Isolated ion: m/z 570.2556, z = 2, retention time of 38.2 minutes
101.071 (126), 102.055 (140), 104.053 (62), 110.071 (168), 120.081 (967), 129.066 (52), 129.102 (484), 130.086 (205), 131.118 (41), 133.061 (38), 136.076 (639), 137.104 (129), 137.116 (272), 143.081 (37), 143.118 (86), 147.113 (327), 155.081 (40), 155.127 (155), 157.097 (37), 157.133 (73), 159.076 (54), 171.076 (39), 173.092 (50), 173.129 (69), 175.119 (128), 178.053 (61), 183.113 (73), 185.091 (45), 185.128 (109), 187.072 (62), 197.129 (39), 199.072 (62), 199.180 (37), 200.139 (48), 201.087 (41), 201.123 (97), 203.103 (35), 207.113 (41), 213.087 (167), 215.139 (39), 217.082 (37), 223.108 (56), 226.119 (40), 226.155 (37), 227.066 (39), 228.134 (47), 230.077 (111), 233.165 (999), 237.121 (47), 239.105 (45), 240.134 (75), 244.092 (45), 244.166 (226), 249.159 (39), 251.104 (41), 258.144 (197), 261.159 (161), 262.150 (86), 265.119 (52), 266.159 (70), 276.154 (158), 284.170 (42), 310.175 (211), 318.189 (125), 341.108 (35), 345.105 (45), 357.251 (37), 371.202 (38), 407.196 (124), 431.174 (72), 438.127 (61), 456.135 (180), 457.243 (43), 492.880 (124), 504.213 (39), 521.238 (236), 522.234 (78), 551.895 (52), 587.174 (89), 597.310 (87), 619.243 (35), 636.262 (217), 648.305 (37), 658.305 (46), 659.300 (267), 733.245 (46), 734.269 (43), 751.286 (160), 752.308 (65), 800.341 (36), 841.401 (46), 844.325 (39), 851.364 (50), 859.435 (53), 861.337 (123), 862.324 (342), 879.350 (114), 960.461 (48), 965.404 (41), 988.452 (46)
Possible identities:
1. FIQDDNMEK (confidence 99%)
Mods: none; Precursor mass error: +0.2 ppm; Share of listed intensity explained: 47%; Backbone bonds with an ion: 7 of 8; Residues whose order the peaks leave open: F1-I2
Peaks accounted for: y1 at 147.113 | y2 at 276.154 | y3 at 407.196 | y4 at 521.238 | y5 at 636.262 | y6 at 751.286 | y7 at 879.350 | b2 at 261.159 | y1-H2O at 129.102 | y1-NH3 at 130.086 | y2-H2O at 258.144 | y4-NH3 at 504.213 | y5-NH3 at 619.243 | y6-NH3 at 734.269 | y7-H2O at 861.337 | y7-NH3 at 862.324 | y7-H2O^2+ at 431.174 | b3-H2O at 371.202 | a2 at 233.165 | internal-DDN at 345.105 | imm(Q) at 101.071 | imm(E) at 102.055 | imm(M) at 104.053 | imm(F) at 120.081

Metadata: Taxonomy: Homo sapiens. Sample details: material: breast tumour tissue (FFPE) spiked with super-SILAC mix. Proteins were digested with trypsin. MS2 fragmentation method: HCD.